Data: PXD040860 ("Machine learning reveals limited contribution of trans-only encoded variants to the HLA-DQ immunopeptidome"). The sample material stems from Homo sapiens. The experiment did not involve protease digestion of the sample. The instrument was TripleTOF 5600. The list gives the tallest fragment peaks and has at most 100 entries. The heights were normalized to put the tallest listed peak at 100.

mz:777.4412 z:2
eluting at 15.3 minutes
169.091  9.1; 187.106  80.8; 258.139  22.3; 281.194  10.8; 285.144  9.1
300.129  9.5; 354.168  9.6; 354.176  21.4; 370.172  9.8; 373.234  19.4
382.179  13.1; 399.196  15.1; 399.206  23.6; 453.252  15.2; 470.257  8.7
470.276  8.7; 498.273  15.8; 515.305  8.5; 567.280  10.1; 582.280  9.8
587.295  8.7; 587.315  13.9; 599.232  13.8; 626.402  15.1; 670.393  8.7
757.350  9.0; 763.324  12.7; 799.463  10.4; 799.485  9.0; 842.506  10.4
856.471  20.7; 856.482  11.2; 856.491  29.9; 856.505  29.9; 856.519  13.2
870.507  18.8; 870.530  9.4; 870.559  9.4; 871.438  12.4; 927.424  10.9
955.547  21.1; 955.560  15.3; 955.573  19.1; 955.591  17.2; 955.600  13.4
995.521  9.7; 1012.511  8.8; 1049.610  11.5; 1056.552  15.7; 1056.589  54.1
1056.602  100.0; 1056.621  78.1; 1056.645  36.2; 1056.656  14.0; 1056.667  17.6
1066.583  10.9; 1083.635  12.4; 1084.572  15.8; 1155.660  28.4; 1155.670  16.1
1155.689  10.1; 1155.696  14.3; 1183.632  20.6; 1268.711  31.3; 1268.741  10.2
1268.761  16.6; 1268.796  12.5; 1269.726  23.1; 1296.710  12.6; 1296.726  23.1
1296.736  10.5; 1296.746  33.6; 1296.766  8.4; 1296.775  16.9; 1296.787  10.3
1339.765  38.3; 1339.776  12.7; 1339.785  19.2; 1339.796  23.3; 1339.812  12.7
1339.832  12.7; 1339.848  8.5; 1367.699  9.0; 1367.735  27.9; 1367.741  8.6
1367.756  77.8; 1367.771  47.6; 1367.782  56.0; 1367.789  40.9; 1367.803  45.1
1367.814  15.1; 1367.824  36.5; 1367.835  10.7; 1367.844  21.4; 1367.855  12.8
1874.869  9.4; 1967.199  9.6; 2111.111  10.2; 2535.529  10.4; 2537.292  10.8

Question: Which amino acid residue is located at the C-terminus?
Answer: Alanine [A].

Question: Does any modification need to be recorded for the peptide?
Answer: Modifications to report: none.

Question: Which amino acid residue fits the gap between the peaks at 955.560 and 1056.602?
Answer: The distance between the peaks is 101.042, which fits the residue mass of threonine (T), 101.048.

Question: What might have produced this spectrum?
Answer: VGQNVTVTERVLAPA
Confidence: 0.99
Lower-ranked matches: none close

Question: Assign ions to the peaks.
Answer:
187.106 y(2)
258.139 y(3)
626.402 y(6)
856.491 y(8)
955.560 y(9)
1056.602 y(10)
1155.670 y(11)
1269.726 y(12)
399.196 b(4)
498.273 b(5)
1084.572 b(10)
1183.632 b(11)
1296.726 b(12)
1367.771 b(13)
382.179 b(4)-NH3
582.280 b(6)-NH3
1066.583 b(10)-H2O
470.276 a(5)
1056.589 a(10)
1155.660 a(11)
1268.741 a(12)
1339.765 a(13)
300.129 internal-GQN

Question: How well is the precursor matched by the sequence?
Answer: The m/z should be 777.4359 in theory, so the error is +6.8 ppm.

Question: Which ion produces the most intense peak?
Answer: The identity of the m/z 1056.602 peak is y(10): the last 10 residues (TVTERVLAPA), charge 1+.